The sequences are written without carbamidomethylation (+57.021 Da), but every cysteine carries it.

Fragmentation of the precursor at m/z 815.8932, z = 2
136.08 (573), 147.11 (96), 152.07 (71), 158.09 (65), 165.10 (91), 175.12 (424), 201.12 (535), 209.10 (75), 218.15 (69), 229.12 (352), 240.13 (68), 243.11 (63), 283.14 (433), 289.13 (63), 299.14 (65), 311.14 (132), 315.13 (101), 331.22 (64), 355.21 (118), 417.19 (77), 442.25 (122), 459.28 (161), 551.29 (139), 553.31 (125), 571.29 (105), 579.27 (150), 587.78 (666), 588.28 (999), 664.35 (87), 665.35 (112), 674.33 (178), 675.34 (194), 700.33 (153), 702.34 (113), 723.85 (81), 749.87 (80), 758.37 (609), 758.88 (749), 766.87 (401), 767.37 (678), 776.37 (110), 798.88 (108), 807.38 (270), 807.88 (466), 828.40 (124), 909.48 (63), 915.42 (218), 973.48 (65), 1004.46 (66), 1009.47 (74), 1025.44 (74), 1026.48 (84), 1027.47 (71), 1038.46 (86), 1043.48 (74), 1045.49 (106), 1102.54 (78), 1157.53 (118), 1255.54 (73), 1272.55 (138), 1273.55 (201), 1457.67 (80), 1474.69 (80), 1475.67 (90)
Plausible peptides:
1. DLLDNQSQEEQRR: 0.99
Molecular formula: C64H107N23O27
Calculated mass: 1629.7707 Da
Cleavages seen: 7 of 12
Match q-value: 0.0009
Protein: Eukaryotic translation initiation factor 4 gamma 3 (Eif4g3, Q80XI3)
Taxon: Mus musculus
Residues whose order the peaks leave open: L3-D4, N5-E9
Fragment matches:
136.08 573 unassigned
147.11 96 unassigned
152.07 71 unassigned
158.09 65 y(1)-NH3
165.10 91 unassigned
175.12 424 y(1)
201.12 535 a(2)
209.10 75 unassigned
218.15 69 unassigned
229.12 352 b(2)
240.13 68 unassigned
243.11 63 unassigned
283.14 433 unassigned
289.13 63 unassigned
299.14 65 unassigned
311.14 132 unassigned
315.13 101 unassigned
331.22 64 y(2)
355.21 118 unassigned
417.19 77 unassigned
442.25 122 y(3)-NH3
459.28 161 y(3)
551.29 139 unassigned
553.31 125 unassigned
571.29 105 y(4)-NH3
579.27 150 y(9)-NH3(2+)
587.78 666 y(9)(2+)
588.28 999 unassigned
664.35 87 unassigned
665.35 112 unassigned
674.33 178 unassigned
675.34 194 unassigned
700.33 153 y(5)-NH3
702.34 113 unassigned
723.85 81 unassigned
749.87 80 y(12)-NH3(2+)
758.37 609 y(12)(2+)
758.88 749 y(12)(2+) iso1
766.87 401 unassigned
767.37 678 unassigned
776.37 110 unassigned
798.88 108 unassigned
807.38 270 p-NH3(2+)
807.88 466 p-NH3(2+) iso1
828.40 124 y(6)-NH3
909.48 63 unassigned
915.42 218 y(7)-NH3
973.48 65 unassigned
1004.46 66 unassigned
1009.47 74 unassigned
1025.44 74 b(9)-H2O
1026.48 84 unassigned
1027.47 71 unassigned
1038.46 86 unassigned
1043.48 74 b(9)
1045.49 106 unassigned
1102.54 78 unassigned
1157.53 118 y(9)-NH3
1255.54 73 unassigned
1272.55 138 y(10)-NH3
1273.55 201 y(10)-NH3 iso1
1457.67 80 unassigned
1474.69 80 unassigned
1475.67 90 unassigned

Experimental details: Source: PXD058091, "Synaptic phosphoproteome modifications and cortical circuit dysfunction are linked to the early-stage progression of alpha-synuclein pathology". Species of origin: Mus musculus. Recorded for this sample: strain: C57; material: sensorimotor cortex homogenate; treatment: alpha-synuclein preformed fibrils; time: 3 months post-injection; extract: phosphopeptide enrichment (PolyMAC). Digestion enzyme: trypsin. Fragment spectra were generated by HCD and measured on Orbitrap Fusion Lumos.